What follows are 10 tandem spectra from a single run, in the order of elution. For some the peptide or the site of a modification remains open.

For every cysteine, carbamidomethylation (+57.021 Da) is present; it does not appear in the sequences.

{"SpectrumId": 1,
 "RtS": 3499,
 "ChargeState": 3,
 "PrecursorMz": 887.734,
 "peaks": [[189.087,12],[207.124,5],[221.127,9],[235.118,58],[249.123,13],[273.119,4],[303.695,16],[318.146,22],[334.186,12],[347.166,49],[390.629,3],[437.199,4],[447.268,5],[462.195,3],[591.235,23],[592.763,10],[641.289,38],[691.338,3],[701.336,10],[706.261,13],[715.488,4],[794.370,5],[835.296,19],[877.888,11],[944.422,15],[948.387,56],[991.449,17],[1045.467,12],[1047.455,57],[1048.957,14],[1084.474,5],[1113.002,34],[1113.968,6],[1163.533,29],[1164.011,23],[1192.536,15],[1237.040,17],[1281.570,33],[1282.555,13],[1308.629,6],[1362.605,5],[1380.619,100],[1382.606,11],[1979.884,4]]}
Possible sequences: no confident match

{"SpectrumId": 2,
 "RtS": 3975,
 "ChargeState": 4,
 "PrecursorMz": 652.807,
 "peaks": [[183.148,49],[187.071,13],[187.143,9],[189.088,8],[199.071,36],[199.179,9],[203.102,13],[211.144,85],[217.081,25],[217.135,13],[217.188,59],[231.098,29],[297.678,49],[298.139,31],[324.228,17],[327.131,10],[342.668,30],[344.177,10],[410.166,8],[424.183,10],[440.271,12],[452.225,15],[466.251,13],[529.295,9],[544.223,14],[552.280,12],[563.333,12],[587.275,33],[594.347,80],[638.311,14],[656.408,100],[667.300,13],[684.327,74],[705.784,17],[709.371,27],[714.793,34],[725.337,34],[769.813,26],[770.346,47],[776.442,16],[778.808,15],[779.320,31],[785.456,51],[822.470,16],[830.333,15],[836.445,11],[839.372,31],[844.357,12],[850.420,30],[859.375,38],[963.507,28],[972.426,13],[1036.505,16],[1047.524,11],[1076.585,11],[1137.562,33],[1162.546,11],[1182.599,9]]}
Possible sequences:
1) GLDIDKIM[+15.9949]MHLSDHFNSWNYR, 30%
2) GLDIDKIMM[+15.9949]HLSDHFNSWNYR, 30%
3) something unlisted, 40%
Matched peaks (first sequence):
452.225	y3
638.311	y4
725.337	y5
839.372	y6

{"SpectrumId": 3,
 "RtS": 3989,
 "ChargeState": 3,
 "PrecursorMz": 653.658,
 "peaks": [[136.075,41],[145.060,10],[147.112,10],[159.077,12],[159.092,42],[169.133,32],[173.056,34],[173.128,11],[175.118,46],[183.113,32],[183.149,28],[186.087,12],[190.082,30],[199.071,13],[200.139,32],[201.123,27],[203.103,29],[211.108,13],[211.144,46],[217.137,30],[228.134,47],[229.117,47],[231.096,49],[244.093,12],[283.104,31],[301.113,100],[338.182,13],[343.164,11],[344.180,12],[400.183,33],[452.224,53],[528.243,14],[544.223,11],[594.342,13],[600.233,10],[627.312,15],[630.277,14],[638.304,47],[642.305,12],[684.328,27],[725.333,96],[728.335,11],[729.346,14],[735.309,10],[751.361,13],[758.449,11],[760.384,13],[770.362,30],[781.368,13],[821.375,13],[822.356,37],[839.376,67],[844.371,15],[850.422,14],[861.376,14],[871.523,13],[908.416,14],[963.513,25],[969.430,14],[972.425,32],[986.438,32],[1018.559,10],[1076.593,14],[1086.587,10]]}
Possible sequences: no confident match

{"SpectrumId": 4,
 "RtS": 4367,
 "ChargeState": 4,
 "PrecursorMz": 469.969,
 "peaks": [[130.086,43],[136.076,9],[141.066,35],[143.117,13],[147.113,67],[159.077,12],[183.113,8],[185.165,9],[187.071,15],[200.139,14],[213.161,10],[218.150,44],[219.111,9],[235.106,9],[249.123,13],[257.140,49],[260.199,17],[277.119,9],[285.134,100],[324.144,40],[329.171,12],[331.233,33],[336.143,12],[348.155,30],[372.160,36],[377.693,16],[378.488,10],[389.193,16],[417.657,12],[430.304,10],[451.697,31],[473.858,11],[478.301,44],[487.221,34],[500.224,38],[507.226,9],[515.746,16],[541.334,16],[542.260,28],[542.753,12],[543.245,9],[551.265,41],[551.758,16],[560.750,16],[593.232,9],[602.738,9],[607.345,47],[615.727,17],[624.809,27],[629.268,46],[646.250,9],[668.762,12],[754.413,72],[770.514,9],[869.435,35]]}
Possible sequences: no confident match

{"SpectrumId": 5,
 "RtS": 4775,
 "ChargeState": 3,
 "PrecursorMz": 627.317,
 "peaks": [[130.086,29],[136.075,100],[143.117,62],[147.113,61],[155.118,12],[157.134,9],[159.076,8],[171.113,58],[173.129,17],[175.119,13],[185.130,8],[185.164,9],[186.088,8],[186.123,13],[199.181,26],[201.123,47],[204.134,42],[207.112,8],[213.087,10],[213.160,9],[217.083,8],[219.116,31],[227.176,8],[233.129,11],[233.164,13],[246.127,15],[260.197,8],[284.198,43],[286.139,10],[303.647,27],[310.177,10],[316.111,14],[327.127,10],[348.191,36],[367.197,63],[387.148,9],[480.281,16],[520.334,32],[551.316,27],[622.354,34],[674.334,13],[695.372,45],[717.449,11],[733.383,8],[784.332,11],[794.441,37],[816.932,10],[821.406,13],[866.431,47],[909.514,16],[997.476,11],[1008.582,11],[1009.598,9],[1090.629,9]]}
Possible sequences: no confident match

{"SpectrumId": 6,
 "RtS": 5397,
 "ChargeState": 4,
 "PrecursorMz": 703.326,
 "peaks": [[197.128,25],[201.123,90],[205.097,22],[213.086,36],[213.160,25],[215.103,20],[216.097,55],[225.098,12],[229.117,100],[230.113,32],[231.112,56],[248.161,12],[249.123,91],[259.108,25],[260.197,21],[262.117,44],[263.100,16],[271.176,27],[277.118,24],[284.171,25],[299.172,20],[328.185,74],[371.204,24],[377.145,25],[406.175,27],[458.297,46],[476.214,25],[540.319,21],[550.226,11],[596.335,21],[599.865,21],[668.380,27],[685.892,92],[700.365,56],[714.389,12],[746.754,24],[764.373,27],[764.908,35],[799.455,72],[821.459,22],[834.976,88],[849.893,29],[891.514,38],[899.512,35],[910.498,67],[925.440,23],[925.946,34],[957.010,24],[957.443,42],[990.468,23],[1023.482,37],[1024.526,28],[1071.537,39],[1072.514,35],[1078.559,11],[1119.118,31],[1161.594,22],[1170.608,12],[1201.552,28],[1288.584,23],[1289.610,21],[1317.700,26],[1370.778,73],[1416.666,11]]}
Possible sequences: unidentified

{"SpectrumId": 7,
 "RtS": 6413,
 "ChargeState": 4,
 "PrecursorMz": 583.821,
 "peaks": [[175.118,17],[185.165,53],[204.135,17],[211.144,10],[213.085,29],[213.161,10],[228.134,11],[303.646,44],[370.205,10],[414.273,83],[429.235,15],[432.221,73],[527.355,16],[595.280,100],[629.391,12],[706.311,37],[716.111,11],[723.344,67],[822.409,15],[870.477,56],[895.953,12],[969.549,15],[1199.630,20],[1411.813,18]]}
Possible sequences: unknown

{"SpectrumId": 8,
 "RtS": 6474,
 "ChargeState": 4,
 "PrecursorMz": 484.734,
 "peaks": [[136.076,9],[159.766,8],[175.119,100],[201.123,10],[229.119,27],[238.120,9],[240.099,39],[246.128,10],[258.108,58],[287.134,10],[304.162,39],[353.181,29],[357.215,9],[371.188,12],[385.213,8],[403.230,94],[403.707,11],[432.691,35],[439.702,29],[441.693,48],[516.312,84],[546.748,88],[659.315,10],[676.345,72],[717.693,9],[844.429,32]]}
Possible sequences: unassigned

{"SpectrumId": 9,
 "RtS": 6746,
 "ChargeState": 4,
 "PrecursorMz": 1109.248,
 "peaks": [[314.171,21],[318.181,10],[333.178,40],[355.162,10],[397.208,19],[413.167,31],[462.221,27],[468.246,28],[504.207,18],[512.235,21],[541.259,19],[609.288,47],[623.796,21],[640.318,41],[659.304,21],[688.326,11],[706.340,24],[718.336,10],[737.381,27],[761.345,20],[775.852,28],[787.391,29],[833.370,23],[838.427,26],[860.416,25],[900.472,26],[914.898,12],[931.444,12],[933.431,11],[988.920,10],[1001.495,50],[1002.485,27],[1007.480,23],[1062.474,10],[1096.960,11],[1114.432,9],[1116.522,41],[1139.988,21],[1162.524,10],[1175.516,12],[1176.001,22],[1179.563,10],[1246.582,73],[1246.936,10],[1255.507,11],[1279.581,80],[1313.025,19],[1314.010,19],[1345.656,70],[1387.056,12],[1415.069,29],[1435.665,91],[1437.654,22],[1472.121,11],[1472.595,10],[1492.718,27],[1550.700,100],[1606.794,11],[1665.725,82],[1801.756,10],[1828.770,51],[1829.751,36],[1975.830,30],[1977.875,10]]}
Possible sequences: no confident match

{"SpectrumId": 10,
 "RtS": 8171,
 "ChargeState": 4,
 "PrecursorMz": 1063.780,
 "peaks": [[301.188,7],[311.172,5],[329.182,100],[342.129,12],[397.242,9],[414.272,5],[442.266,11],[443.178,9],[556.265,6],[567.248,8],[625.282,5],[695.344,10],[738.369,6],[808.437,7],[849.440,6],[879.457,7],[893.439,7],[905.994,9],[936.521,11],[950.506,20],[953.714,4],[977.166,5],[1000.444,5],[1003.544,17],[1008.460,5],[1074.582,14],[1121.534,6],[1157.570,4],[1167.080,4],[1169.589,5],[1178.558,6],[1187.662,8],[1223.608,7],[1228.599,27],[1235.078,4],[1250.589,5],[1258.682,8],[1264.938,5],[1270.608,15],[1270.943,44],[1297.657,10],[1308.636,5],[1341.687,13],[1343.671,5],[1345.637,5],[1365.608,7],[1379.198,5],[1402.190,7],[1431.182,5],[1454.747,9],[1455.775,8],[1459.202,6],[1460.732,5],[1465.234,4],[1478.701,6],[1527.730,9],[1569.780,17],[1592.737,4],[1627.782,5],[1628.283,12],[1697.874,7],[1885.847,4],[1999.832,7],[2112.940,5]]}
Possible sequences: none found

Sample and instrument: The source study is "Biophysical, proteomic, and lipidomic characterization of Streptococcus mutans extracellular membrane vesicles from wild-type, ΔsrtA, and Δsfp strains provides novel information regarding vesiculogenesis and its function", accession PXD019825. Material from Streptococcus mutans serotype C was analysed. Streptococcus mutans wild type and deletion mutants of sortase A and the 4'-phosphopantetheinyl transferase Sfp were compared. These runs are the proteomes of cytoplasmic membrane preparations from each strain. The design tests how the gene deletions change the membrane proteome. The sample: material: cytoplasmic membrane; medium: Terleckyj defined medium; genotype: srtA deletion. The digest was prepared with trypsin. Recorded on Q Exactive HF.